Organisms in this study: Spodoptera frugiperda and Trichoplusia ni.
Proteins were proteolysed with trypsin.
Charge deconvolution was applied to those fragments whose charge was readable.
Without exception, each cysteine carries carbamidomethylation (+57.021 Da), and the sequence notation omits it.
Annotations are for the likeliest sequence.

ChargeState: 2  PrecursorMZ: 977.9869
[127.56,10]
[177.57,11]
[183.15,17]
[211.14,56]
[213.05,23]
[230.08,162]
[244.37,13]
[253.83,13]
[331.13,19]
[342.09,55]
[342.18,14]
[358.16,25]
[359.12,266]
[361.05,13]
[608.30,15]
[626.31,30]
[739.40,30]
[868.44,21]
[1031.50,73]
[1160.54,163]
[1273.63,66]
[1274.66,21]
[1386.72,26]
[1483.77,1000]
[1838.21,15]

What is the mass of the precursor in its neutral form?
From (m/z − 1.00728) × 2 we get 1953.959 Da.

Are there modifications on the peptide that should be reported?
None to report.

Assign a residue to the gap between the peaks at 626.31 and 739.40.
Here the gap is 113.09, a match for leucine or isoleucine (L/I) with its residue mass of 113.08.

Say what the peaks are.
626.31 [y4] | 739.40 [y5 +L] | 868.44 [y6 +E] | 1031.50 [y7 +Y] | 1160.54 [y8 +E] | 1273.63 [y9 +I] | 1386.72 [y10 +L] | 1483.77 [y11 +P] | 230.08 [b2 +DN] | 359.12 [b3 +E] | 213.05 [b2-17] | 342.09 [b3-17] | 331.13 [a3] | 183.15 [internal IP-28] | 211.14 [internal IP]

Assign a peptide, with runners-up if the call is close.
DNEIPLIEYELHQWR
Assignment confidence: secure

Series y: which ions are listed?
y4, y5, y6, y7, y8, y9, y10 and y11.

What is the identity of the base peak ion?
At m/z 1483.77: y11, corresponding to the last 11 residues (PLIEYELHQWR), charge 1+.

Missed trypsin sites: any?
No missed cleavages.